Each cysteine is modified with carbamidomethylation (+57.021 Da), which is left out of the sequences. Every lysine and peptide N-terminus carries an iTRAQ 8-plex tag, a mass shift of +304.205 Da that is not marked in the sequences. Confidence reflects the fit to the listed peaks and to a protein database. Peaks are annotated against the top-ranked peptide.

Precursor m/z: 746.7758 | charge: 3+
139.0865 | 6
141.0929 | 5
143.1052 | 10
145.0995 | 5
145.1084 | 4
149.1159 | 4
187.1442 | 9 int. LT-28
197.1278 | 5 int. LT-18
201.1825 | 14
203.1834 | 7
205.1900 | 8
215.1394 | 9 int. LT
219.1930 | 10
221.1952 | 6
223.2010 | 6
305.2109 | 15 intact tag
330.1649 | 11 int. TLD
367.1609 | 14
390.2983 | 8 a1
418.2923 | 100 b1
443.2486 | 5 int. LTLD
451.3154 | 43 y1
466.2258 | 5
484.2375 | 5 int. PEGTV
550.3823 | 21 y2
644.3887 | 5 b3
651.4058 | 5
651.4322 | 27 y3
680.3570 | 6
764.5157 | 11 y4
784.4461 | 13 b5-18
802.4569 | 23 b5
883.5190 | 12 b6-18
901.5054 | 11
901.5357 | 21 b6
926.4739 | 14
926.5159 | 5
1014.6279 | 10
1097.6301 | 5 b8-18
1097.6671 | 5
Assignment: IPEGTVLTLDMLTVK, probability 99%
Mods: only the fixed ones
Elemental formula: C87[13C]14H176N22[15N]2O29S
Calculated mass: 2237.3166 Da
Precursor mass error: -4.9 ppm
Explained intensity: 68%
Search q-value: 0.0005
From protein: AFP-like domain-containing protein (NANS, A0ABI7WSV0)
Location: 301-315
Protein's organism: Felis catus
Measured neutral mass: 2237.306 Da
Order not fixed by the main ion series: P2-E3, G4-T5, L7-M11

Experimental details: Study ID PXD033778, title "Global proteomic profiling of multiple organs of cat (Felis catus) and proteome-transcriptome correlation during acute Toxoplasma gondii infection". This one is from Felis catus. Sample conditions: time: 7 days post-infection. Proteolysis: trypsin. Tandem mass spectra were obtained on TripleTOF 5600.